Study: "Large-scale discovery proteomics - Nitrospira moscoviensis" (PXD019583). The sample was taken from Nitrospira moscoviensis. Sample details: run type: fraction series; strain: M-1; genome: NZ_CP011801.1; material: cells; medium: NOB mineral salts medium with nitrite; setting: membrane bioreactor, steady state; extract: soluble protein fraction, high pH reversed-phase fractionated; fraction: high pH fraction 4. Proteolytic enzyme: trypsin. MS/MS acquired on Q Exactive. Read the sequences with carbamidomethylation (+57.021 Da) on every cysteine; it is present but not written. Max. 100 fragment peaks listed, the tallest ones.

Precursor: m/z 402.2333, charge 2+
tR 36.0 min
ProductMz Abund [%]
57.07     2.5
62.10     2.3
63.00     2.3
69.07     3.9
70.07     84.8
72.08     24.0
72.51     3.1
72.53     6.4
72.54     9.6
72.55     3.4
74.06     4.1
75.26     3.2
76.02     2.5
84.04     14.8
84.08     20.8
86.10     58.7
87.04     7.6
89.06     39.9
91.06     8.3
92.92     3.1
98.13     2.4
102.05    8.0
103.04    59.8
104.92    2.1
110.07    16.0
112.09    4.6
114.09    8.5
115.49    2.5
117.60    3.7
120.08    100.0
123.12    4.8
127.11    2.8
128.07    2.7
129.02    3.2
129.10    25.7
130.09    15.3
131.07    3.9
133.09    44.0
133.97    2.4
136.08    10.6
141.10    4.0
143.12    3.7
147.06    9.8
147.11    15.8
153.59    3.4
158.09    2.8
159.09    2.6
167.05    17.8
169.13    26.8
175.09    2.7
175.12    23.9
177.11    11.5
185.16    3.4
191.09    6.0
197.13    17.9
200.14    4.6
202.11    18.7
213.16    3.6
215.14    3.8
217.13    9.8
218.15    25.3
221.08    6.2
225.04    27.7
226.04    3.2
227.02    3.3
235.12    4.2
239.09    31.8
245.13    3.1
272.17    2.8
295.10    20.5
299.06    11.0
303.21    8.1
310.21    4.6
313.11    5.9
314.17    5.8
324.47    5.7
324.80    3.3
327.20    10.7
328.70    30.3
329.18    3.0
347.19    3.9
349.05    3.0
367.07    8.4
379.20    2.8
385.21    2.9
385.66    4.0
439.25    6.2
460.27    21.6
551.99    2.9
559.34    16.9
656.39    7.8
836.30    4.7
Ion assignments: {"147.11": "y1 +K", "218.15": "y2 +A", "347.19": "y3 +E", "460.27": "y4 +L", "559.34": "y5 +V", "656.39": "y6 +P", "328.70": "y6++", "245.13": "b2 +FP", "129.10": "y1-H2O", "130.09": "y1-NH3", "200.14": "y2-H2O", "217.13": "a2", "310.21": "internal PVL", "314.17": "internal LEA", "439.25": "internal PVLE", "70.07": "immonium P", "72.08": "immonium V", "84.04": "immonium E-H2O", "84.08": "immonium K-NH3", "86.10": "immonium L/I", "102.05": "immonium E", "120.08": "immonium F"}
Possible sequences:
1. FPVLEAK, almost certain
Mods: none | Molecular formula: C39H62N8O10 | Explained intensity: 45% | Bonds covered: 6 of 6 | Organism: Nitrospira moscoviensis | Observed mass: 802.452 Da | Order not shown by the fragments: none